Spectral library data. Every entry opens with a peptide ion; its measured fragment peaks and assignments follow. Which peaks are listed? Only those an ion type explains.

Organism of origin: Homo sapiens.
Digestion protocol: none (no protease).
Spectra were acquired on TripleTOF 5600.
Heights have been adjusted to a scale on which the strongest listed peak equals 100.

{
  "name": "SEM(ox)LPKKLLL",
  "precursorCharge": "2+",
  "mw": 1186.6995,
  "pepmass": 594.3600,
  "masses": [86.098, 189.088, 217.080, 245.185, 346.102, 364.118, 711.517, 943.525, 971.622, 1056.602, 1187.702],
  "heights": [8, 10, 7, 4, 3, 12, 5, 6, 9, 9, 100],
  "assignment": ["imm. L/I", "a2", "b2", "y2", "b3-H2O", "b3", "y6", "b8", "y8", "b9", "precursor"]
}
Confidence: almost certain, 99%